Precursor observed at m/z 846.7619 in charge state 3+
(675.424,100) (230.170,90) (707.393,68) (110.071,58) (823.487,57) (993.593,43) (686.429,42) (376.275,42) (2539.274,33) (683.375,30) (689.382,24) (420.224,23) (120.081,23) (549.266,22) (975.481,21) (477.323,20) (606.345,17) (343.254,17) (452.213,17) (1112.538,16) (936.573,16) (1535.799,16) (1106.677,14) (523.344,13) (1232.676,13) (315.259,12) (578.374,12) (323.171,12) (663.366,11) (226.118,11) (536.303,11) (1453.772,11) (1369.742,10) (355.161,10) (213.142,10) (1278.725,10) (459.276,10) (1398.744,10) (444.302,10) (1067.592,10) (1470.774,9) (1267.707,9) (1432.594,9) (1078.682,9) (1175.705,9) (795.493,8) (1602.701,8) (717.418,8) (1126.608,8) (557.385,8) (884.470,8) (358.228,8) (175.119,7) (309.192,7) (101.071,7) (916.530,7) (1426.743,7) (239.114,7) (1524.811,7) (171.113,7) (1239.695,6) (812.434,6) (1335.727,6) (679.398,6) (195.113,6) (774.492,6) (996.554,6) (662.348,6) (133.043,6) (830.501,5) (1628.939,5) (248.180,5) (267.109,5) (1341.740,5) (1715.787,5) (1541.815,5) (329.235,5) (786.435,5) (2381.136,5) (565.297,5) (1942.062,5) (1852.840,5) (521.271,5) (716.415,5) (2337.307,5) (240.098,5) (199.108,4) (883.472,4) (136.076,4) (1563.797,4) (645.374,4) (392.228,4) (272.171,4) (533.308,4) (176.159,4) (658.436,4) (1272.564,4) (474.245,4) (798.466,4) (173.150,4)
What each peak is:
376.275,y(1)
523.344,y(2)
683.375,y(3)
975.481,y(5)
1112.538,y(6)
1272.564,y(7)
1432.594,y(8)
1602.701,y(10)
1715.787,y(11)
1852.840,y(12)
343.254,b(1)
444.302,b(2)
557.385,b(3)
686.429,b(4)
823.487,b(5)
936.573,b(6)
993.593,b(7)
1106.677,b(8)
1426.743,b(10)
1563.797,b(11)
315.259,a(1)
658.436,a(4)
795.493,a(5)
1078.682,a(8)
1398.744,a(10)
1535.799,a(11)
110.071,imm H
120.081,imm F
133.043,imm C(cam)
136.076,imm Y
230.170,cleaved tag
Proposed peptides:
#1 [TMT6plex]-ITLEHLGIC[Carbamidomethyl]C[Carbamidomethyl]HEYC[Carbamidomethyl]FK[TMT6plex]: 99%
Modifications: a TMT 6/10/11-plex tag on the N-terminus, carbamidomethylation on C9, carbamidomethylation on C10, carbamidomethylation on C14 and a TMT 6/10/11-plex tag on K16
Elemental formula: C107[13C]8H178N26[15N]2O30S3
Calculated mass: 2537.2635 Da
Intensity explained: 45%
Bonds covered: 14 of 15
Protein match: Zinc finger protein 185 (ZNF185, O15231)
Species: Homo sapiens
Measured neutral mass: 2537.264 Da
Order taken from the database: E12-Y13

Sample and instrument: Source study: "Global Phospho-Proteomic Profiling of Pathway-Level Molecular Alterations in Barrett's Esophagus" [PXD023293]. The sample was taken from Homo sapiens. Recorded for this sample: material: esophageal biopsy; multiplexed: Barrett's esophagus, paired adjacent normal and non-Barrett's control biopsies. The sample was digested using trypsin. The experiment used Q Exactive HF-X as its mass spectrometer. Fragment peaks have been charge-reduced to 1+ wherever their charge could be determined.